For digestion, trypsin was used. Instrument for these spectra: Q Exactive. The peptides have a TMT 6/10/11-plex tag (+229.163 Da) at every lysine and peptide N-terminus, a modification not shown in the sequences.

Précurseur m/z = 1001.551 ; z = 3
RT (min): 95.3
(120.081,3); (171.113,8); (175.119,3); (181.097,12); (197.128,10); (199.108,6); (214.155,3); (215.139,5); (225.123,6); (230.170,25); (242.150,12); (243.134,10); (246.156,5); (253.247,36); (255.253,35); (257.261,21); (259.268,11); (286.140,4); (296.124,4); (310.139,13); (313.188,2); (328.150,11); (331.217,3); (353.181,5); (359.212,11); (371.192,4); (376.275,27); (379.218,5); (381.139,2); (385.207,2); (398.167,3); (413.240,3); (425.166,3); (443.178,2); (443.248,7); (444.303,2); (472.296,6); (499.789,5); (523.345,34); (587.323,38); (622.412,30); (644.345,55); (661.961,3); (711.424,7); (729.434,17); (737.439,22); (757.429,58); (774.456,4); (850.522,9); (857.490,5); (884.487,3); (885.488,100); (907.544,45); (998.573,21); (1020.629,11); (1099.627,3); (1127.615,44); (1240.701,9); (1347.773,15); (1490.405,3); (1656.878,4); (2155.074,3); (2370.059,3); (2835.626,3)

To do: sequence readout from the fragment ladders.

Since the precursor at m/z 1001.551 has charge 3+, its neutral mass is 3001.631 Da.

Starting from water plus a proton (19.018), the y series reads from the C-terminus:
y1 376.275: +357.257 = K(+229.16)
y2 523.345: +147.070 = F
y3 622.412: +99.067 = V
y4 737.439: +115.027 = D
y5 850.522: +113.083 = L/I
y6 907.544: +57.022 = G
y7 1020.629: +113.085 = L/I
y ion 1347.773: +327.144 = residues not identified by this step
Step from the final y ion to the whole peptide (MH+): 1654.87 = residues not identified by this step

For the b series, read from the N-terminus and start from a proton (1.007):
b1 359.212: +358.205 = E with the terminal +229.16
b2 472.296: +113.084 = L/I
b3 587.323: +115.027 = D
b4 644.345: +57.022 = G
b5 757.429: +113.084 = L/I
b6 885.488: +128.059 = Q
b7 998.573: +113.085 = L/I
b8 1127.615: +129.042 = E
b9 1240.701: +113.086 = L/I

b 1240.701 plus y 1347.773 differs from the neutral mass plus two protons by 415.17 = residues not identified by this step

Result: ELDGLQLEL{415.17}{327.144}LGLDVFK, incomplete where a mass is shown. Mass does not tell L from I, so L stands for either.

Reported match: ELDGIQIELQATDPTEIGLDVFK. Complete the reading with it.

QATD accounts for the 415.17 gap (calc. 415.170).
PTE accounts for the 327.144 gap (calc. 327.143).
Total: 3001.627 Da calculated, 3001.631 Da from the precursor.

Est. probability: 99%
Fragment matches: {"120.08": "imm F", "171.11": "internal GI", "181.10": "internal PT-H2O", "199.11": "internal PT", "214.16": "internal IQ-CO", "215.14": "internal IE-CO", "225.12": "internal IE-H2O", "230.17": "tag ion", "242.15": "internal IQ", "243.13": "internal IE", "286.14": "internal LDG", "310.14": "internal PTE-H2O", "313.19": "internal LQA", "328.15": "internal PTE", "331.22": "a1", "353.18": "internal QIE-H2O", "359.21": "b1", "371.19": "internal QIE", "376.28": "y1", "385.21": "internal GLDV", "413.24": "internal EIGL", "443.18": "internal DPTE", "444.30": "a2", "472.30": "b2", "523.35": "y2", "587.32": "b3", "622.41": "y3", "644.35": "b4", "729.43": "a5", "737.44": "y4", "757.43": "b5", "850.52": "y5", "857.49": "a6", "885.49": "b6", "907.54": "y6", "998.57": "b7", "1020.63": "y7", "1127.62": "b8", "1240.70": "b9", "1347.77": "y10"}